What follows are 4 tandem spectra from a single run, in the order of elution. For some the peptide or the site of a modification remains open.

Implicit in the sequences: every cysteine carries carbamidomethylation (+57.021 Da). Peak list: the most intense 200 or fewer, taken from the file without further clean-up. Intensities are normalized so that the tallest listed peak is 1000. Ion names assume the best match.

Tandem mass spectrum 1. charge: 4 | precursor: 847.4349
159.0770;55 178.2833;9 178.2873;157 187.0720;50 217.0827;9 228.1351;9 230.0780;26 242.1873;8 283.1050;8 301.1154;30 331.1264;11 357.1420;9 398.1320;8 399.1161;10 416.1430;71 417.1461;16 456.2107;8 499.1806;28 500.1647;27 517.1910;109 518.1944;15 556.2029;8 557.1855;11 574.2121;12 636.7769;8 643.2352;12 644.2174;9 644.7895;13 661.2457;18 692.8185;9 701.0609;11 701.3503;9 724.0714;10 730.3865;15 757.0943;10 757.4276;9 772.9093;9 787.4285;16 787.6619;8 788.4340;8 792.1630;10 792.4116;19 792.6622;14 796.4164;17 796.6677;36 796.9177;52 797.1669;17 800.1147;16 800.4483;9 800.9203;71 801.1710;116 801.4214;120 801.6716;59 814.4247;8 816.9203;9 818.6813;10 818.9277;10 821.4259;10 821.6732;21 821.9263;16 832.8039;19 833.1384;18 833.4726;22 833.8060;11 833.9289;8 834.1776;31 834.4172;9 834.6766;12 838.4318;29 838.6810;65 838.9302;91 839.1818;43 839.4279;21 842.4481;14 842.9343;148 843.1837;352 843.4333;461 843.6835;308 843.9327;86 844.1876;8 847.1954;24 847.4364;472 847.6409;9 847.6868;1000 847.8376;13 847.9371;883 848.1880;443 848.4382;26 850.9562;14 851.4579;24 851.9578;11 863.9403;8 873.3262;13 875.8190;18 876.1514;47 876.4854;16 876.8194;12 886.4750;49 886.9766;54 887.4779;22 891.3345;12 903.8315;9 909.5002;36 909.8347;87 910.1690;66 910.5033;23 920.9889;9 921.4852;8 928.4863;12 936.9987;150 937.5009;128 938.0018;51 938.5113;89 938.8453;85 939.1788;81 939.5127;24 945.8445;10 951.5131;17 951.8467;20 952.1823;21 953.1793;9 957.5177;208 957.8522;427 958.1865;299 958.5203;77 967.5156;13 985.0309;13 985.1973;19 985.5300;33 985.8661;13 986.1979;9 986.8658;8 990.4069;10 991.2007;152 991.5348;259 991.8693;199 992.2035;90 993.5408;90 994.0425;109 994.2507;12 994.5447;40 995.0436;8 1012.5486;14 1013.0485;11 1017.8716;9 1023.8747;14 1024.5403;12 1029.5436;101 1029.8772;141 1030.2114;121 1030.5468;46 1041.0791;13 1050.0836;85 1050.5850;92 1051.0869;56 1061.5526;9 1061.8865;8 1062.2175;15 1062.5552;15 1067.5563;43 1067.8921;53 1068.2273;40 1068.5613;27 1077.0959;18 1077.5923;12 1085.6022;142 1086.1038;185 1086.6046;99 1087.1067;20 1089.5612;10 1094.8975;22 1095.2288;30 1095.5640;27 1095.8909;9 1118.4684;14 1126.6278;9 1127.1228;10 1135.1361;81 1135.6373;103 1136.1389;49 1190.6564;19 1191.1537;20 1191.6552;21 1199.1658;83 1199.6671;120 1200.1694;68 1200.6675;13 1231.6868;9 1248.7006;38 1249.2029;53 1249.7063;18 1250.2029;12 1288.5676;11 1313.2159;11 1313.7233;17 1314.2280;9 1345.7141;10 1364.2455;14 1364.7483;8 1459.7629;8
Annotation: 159.0770 a2, 187.0720 b2, 217.0827 DT internal, 228.1351 VQ internal, 230.0780 ND internal, 283.1050 b3-H2O, 301.1154 b3, 331.1264 NDT internal, 398.1320 b4-H2O, 399.1161 b4-NH3, 416.1430 b4, 417.1461 b4 M+1, 499.1806 b5-H2O, 500.1647 b5-NH3, 517.1910 b5, 518.1944 b5 M+1, 556.2029 b6-H2O, 557.1855 b6-NH3, 574.2121 b6, 643.2352 b7-H2O, 644.2174 b7-NH3, 661.2457 b7, 724.0714 y19+++, 730.3865 y12++, 757.0943 y20+++, 757.4276 y20+++ M+1, 800.9203 y29++++, 801.1710 y29++++ M+1, 801.4214 y29++++ M+2, 801.6716 y29++++ M+3, 818.6813 y30++++, 818.9277 y30++++ M+1, 832.8039 y22+++, 833.1384 y22+++ M+1, 833.4726 y22+++ M+2, 833.8060 y22+++ M+3, 842.4481 y14-NH3++, 842.9343 parent-H2O++++, 843.1837 parent-NH3++++, 843.4333 parent-NH3++++ M+1, 843.6835 parent-NH3++++ M+2, 843.9327 parent-NH3++++ M+3, 847.4364 parent++++, 847.6868 parent++++ M+1, 847.9371 parent++++ M+2, 848.1880 parent++++ M+3, 850.9562 y14++, 851.4579 y14++ M+1, 851.9578 y14++ M+2, 873.3262 b9-H2O, 875.8190 y23+++, 876.1514 y23+++ M+1, 876.4854 y23+++ M+2, 876.8194 y23+++ M+3, 886.4750 y15++, 886.9766 y15++ M+1, 887.4779 y15++ M+2, 891.3345 b9, 909.5002 y24+++, 909.8347 y24+++ M+1, 910.1690 y24+++ M+2, 910.5033 y24+++ M+3, 928.4863 y16-NH3++, 936.9987 y16++, 937.5009 y16++ M+1, 938.0018 y16++ M+2, 938.5113 y16++ M+3, 957.5177 y26+++, 957.8522 y26+++ M+1, 958.1865 y26+++ M+2, 958.5203 y26+++ M+3, 967.5156 y8, 985.0309 y17-NH3++, 990.4069 b10, 991.2007 y27+++, 991.5348 y27+++ M+1, 991.8693 y27+++ M+2, 992.2035 y27+++ M+3, 993.5408 y17++, 994.0425 y17++ M+1, 994.5447 y17++ M+2, 995.0436 y17++ M+3, 1029.5436 y28+++, 1029.8772 y28+++ M+1, 1030.2114 y28+++ M+2, 1030.5468 y28+++ M+3, 1041.0791 y18-H2O++, 1050.0836 y18++, 1050.5850 y18++ M+1, 1051.0869 y18++ M+2, 1067.5563 y29+++, 1067.8921 y29+++ M+1, 1068.2273 y29+++ M+2, 1068.5613 y29+++ M+3, 1077.0959 y19-NH3++, 1077.5923 y19-NH3++ M+1, 1085.6022 y19++, 1086.1038 y19++ M+1, 1086.6046 y19++ M+2, 1087.1067 y19++ M+3, 1118.4684 b11, 1126.6278 y20-NH3++, 1127.1228 y20-NH3++ M+1, 1135.1361 y20++, 1135.6373 y20++ M+1, 1136.1389 y20++ M+2, 1190.6564 y10-H2O, 1191.6552 y10-H2O M+1, 1199.1658 y21++, 1199.6671 y21++ M+1, 1200.1694 y21++ M+2, 1200.6675 y21++ M+3, 1248.7006 y22++, 1249.2029 y22++ M+1, 1249.7063 y22++ M+2, 1250.2029 y22++ M+3, 1288.5676 b13, 1313.2159 y23++, 1313.7233 y23++ M+1, 1314.2280 y23++ M+2, 1345.7141 y11, 1459.7629 y12
Top hit: DANDTGSTEVQVALLTAQINHLQGHFAE[+14.0157]HKK
Posterior probability: 0.70
Not ruled out: DANDTGSTEVQVALLTAQINHLQGHFAEHK[+14.0157]K (0.15)

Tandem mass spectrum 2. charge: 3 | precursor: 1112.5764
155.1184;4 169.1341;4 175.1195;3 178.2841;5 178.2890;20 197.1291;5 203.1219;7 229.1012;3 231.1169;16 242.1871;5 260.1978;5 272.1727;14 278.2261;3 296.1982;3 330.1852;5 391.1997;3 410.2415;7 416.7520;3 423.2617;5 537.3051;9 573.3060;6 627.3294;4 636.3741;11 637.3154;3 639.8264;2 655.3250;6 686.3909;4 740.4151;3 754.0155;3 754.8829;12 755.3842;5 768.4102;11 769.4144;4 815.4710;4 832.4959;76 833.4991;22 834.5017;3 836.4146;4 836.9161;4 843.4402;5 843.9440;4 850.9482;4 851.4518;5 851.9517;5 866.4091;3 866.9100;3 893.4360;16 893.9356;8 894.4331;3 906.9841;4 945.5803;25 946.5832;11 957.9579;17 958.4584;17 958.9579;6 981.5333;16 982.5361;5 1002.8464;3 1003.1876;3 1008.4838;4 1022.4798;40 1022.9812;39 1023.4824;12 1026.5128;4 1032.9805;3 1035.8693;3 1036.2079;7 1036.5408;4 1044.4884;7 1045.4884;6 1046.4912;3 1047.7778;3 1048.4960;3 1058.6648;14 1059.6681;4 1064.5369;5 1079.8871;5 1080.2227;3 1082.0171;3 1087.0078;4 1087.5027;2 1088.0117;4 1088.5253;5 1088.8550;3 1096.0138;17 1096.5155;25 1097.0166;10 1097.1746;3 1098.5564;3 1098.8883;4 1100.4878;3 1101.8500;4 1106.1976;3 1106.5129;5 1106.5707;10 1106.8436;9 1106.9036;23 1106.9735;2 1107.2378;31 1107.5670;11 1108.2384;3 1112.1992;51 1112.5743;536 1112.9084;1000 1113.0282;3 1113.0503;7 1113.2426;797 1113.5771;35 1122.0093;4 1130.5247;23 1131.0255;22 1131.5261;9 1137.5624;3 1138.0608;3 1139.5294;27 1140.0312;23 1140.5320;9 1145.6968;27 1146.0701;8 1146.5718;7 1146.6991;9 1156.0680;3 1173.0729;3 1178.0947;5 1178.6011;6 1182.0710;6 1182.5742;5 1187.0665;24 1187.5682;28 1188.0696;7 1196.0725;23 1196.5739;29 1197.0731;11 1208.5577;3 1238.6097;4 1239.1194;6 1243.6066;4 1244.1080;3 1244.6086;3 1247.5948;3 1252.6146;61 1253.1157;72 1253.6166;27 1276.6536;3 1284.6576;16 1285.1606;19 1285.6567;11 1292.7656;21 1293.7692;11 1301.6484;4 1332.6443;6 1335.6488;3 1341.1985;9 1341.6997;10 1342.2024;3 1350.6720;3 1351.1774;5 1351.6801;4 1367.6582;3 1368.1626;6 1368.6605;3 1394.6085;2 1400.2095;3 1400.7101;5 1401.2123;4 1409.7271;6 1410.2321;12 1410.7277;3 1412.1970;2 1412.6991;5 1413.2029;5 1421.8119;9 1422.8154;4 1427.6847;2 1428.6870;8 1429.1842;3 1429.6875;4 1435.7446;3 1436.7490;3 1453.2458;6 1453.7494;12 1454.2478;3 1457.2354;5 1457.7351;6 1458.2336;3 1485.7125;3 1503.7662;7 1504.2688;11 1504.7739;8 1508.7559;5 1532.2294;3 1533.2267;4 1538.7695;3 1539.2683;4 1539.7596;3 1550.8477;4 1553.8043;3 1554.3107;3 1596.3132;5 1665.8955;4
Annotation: 169.1341 PV-CO internal, 197.1291 PV internal, 203.1219 a2, 231.1169 b2, 242.1871 y2-H2O, 260.1978 y2, 296.1982 PVV internal, 330.1852 b3, 391.1997 NYL internal, 410.2415 PVVN internal, 416.7520 y7++, 423.2617 y3, 537.3051 y4, 573.3060 PVVNY internal, 627.3294 a6, 636.3741 y5, 637.3154 b6-H2O, 655.3250 b6, 686.3909 PVVNYL internal, 740.4151 a7, 754.8829 b14++, 755.3842 b14++ M+1, 768.4102 b7, 769.4144 b7 M+1, 815.4710 y7-NH3, 832.4959 y7, 833.4991 y7 M+1, 834.5017 y7 M+2, 836.4146 b15++, 836.9161 b15++ M+1, 893.4360 b16++, 893.9356 b16++ M+1, 894.4331 b16++ M+2, 945.5803 y8, 946.5832 y8 M+1, 957.9579 b17++, 958.4584 b17++ M+1, 958.9579 b17++ M+2, 981.5333 b9, 982.5361 b9 M+1, 1002.8464 y26+++, 1003.1876 y26+++ M+1, 1022.4798 b18++, 1022.9812 b18++ M+1, 1023.4824 b18++ M+2, 1035.8693 y27+++, 1036.2079 y27+++ M+1, 1036.5408 y27+++ M+2, 1058.6648 y9, 1059.6681 y9 M+1, 1087.0078 b19-H2O++, 1087.5027 b19-H2O++ M+1, 1088.0117 b19-H2O++ M+2, 1096.0138 b19++, 1096.5155 b19++ M+1, 1097.0166 b19++ M+2, 1106.5707 parent-H2O+++, 1106.9036 parent-NH3+++, 1107.2378 parent-NH3+++ M+1, 1107.5670 parent-NH3+++ M+2, 1112.5743 parent+++, 1112.9084 parent+++ M+1, 1113.2426 parent+++ M+2, 1113.5771 parent+++ M+3, 1130.5247 b20-H2O++, 1131.0255 b20-H2O++ M+1, 1131.5261 b20-H2O++ M+2, 1139.5294 b20++, 1140.0312 b20++ M+1, 1140.5320 b20++ M+2, 1145.6968 y10, 1146.6991 y10 M+1, 1178.0947 y20++, 1178.6011 y20++ M+1, 1187.0665 b21-H2O++, 1187.5682 b21-H2O++ M+1, 1188.0696 b21-H2O++ M+2, 1196.0725 b21++, 1196.5739 b21++ M+1, 1197.0731 b21++ M+2, 1243.6066 b22-H2O++, 1244.1080 b22-H2O++ M+1, 1244.6086 b22-H2O++ M+2, 1252.6146 b22++, 1253.1157 b22++ M+1, 1253.6166 b22++ M+2, 1284.6576 y22++, 1285.1606 y22++ M+1, 1285.6567 y22++ M+2, 1292.7656 y11, 1293.7692 y11 M+1, 1341.1985 y23++, 1341.6997 y23++ M+1, 1342.2024 y23++ M+2, 1350.6720 b24++, 1351.1774 b24++ M+1, 1351.6801 b24++ M+2, 1400.2095 b25++, 1400.7101 b25++ M+1, 1401.2123 b25++ M+2, 1409.7271 y24++, 1410.2321 y24++ M+1, 1410.7277 y24++ M+2, 1421.8119 y12, 1422.8154 y12 M+1, 1453.2458 y25++, 1453.7494 y25++ M+1, 1454.2478 y25++ M+2, 1457.2354 b26++, 1457.7351 b26++ M+1, 1458.2336 b26++ M+2, 1503.7662 y26++, 1504.2688 y26++ M+1, 1504.7739 y26++ M+2, 1508.7559 b14, 1538.7695 b27++, 1539.2683 b27++ M+1, 1539.7596 b27++ M+2, 1550.8477 y13
Top hit: VMVTSHLGRPTEGE[+14.0157]YNEEFSLLPVVNYLK
Posterior probability: 0.45
Not ruled out: VMVTSHLGRPTE[+14.0157]GEYNEEFSLLPVVNYLK (0.40)

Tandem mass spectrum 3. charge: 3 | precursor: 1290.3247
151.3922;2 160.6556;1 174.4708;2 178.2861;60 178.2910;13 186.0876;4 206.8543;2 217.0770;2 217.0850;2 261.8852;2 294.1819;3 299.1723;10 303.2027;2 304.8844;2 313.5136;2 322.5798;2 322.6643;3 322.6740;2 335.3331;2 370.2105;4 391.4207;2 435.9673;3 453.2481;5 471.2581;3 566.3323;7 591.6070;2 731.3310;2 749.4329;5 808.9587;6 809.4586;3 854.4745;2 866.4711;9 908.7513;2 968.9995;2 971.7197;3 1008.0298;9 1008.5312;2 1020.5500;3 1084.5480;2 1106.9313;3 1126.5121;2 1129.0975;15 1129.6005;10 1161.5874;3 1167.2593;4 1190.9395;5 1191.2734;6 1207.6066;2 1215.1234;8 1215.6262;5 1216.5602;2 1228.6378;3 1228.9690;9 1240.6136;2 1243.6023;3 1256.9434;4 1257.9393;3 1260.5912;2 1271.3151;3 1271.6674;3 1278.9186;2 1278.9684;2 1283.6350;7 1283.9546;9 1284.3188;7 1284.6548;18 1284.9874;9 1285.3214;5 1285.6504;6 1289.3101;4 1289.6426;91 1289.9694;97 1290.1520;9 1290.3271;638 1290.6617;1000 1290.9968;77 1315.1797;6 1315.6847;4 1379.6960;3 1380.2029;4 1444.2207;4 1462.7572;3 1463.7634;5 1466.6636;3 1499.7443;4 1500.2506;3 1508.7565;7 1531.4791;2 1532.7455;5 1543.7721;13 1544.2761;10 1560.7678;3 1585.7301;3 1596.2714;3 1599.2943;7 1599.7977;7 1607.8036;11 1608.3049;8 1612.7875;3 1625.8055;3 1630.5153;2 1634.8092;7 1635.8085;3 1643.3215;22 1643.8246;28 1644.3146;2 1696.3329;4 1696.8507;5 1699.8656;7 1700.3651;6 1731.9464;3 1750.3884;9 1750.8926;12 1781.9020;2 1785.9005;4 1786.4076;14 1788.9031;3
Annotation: 186.0876 b2, 294.1819 y2, 299.1723 b3, 370.2105 b4, 453.2481 b5-H2O, 471.2581 b5, 566.3323 b6-H2O, 749.4329 y6, 808.9587 y14++, 809.4586 y14++ M+1, 854.4745 b9, 866.4711 y15++, 1008.0298 y18++, 1008.5312 y18++ M+1, 1020.5500 y9, 1129.0975 y20++, 1129.6005 y20++ M+1, 1190.9395 y33+++, 1191.2734 y33+++ M+1, 1215.1234 y22++, 1215.6262 y22++ M+1, 1228.6378 y34+++, 1228.9690 y34+++ M+1, 1240.6136 b12, 1271.6674 y23++, 1284.3188 parent-H2O+++, 1284.6548 parent-H2O+++ M+1, 1284.9874 parent-H2O+++ M+2, 1285.3214 parent-H2O+++ M+3, 1290.3271 parent+++, 1290.6617 parent+++ M+1, 1290.9968 parent+++ M+2, 1315.1797 y24++, 1315.6847 y24++ M+1, 1379.6960 y25++, 1380.2029 y25++ M+1, 1444.2207 y26++, 1499.7443 y27-NH3++, 1500.2506 y27-NH3++ M+1, 1543.7721 y28++, 1544.2761 y28++ M+1, 1560.7678 b30++, 1599.2943 y29-NH3++, 1599.7977 y29-NH3++ M+1, 1607.8036 y29++, 1608.3049 y29++ M+1, 1612.7875 b16, 1634.8092 y30-NH3++, 1643.3215 y30++, 1643.8246 y30++ M+1, 1644.3146 y30++ M+2, 1696.3329 b32++, 1699.8656 y31++, 1700.3651 y31++ M+1, 1731.9464 y15, 1750.3884 y32++, 1750.8926 y32++ M+1, 1785.9005 y33++, 1786.4076 y33++ M+1
Top hit: NALATIAQAQEESLGDNKPADDLLNLE[+14.0157]GVDRDLAFK
Posterior probability: 0.80

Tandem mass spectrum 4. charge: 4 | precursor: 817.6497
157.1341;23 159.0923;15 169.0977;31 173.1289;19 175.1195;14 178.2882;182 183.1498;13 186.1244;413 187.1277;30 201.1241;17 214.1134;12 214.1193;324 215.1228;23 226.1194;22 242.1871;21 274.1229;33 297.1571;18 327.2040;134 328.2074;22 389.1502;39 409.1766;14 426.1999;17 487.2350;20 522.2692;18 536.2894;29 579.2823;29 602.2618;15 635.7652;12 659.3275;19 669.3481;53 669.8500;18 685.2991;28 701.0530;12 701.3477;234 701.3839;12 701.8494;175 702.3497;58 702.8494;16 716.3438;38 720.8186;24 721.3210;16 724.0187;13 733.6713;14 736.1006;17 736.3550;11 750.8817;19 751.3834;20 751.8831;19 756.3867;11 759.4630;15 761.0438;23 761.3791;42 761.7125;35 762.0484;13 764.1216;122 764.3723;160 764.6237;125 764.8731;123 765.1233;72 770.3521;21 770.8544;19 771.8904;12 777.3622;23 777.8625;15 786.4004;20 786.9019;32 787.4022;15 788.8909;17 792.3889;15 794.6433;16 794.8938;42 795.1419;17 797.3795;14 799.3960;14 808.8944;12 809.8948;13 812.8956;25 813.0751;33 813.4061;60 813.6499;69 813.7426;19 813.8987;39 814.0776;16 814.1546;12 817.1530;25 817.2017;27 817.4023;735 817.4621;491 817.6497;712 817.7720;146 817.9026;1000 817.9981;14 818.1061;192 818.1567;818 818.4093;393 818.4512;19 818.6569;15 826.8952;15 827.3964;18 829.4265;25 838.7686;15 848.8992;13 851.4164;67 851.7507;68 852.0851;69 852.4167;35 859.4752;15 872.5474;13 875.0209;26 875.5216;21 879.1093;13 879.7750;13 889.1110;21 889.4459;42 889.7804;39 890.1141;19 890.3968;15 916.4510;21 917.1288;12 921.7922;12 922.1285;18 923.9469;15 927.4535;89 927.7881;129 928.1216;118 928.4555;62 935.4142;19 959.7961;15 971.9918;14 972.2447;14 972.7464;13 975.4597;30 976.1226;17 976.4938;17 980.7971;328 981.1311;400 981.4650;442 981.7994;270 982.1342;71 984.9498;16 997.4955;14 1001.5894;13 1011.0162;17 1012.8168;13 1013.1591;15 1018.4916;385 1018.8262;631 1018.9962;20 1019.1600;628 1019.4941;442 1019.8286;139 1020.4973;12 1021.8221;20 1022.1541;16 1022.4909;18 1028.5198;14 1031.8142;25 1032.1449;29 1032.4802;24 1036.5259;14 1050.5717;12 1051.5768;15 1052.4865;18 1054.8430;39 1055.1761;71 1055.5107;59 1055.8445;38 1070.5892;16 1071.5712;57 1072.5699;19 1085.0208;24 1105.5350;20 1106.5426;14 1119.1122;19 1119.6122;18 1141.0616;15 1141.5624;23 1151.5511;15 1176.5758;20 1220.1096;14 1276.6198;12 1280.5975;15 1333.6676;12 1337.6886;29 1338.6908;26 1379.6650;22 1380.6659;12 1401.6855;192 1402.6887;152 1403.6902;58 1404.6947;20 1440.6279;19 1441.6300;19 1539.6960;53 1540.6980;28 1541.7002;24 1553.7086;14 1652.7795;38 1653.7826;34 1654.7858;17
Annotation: 186.1244 a2, 187.1277 a2 M+1, 214.1193 b2, 215.1228 b2 M+1, 226.1194 PGA internal, 274.1229 IC internal, 297.1571 PGAA internal, 327.2040 b3, 328.2074 b3 M+1, 389.1502 ICD internal, 409.1766 y3, 426.1999 PGAAE internal, 487.2350 b4, 579.2823 y5, 602.2618 b5, 669.3481 y13-CH4SO++, 669.8500 y13-CH4SO++ M+1, 701.3477 y13++, 701.8494 y13++ M+1, 702.3497 y13++ M+2, 702.8494 y13++ M+3, 716.3438 y6, 750.8817 y14++, 751.3834 y14++ M+1, 751.8831 y14++ M+2, 761.0438 y21+++, 761.3791 y21+++ M+1, 761.7125 y21+++ M+2, 762.0484 y21+++ M+3, 764.1216 y28++++, 764.3723 y28++++ M+1, 764.6237 y28++++ M+2, 764.8731 y28++++ M+3, 786.4004 y15++, 786.9019 y15++ M+1, 787.4022 y15++ M+2, 788.8909 y29++++, 812.8956 parent-H2O++++, 813.0751 y23+++, 813.4061 y23+++ M+1, 813.7426 y23+++ M+2, 814.0776 y23+++ M+3, 817.4023 parent++++, 817.6497 parent++++ M+1, 817.9026 parent++++ M+2, 818.1567 parent++++ M+3, 829.4265 y7, 851.4164 y24+++, 851.7507 y24+++ M+1, 852.0851 y24+++ M+2, 852.4167 y24+++ M+3, 889.1110 y25+++, 889.4459 y25+++ M+1, 889.7804 y25+++ M+2, 890.1141 y25+++ M+3, 927.4535 y26+++, 927.7881 y26+++ M+1, 928.1216 y26+++ M+2, 928.4555 y26+++ M+3, 976.4938 y8, 980.7971 y27+++, 981.1311 y27+++ M+1, 981.4650 y27+++ M+2, 981.7994 y27+++ M+3, 1018.4916 y28+++, 1018.8262 y28+++ M+1, 1019.1600 y28+++ M+2, 1019.4941 y28+++ M+3, 1105.5350 y9, 1106.5426 y9 M+1, 1141.0616 y21++, 1141.5624 y21++ M+1, 1176.5758 y10, 1276.6198 y24++, 1337.6886 y13-CH4SO, 1338.6908 y13-CH4SO M+1, 1401.6855 y13, 1402.6887 y13 M+1, 1403.6902 y13 M+2, 1404.6947 y13 M+3
Top hit: NVICDIDGVLMHDNVAVPGAAEFLHGIM[+15.9949]DK with an M+1 precursor
Posterior probability: 0.85
Not ruled out: NVICDIDGVLMHDN[+0.9840]VAVPGAAEFLHGIM[+15.9949]DK (0.05)

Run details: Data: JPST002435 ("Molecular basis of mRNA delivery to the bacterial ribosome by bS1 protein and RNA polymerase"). Sample origin: Escherichia coli. Experimental condition: fraction: peptide SEC fraction 6. Digestion: trypsin. The instrument in this experiment was Orbitrap Fusion Lumos; ions were fragmented by HCD.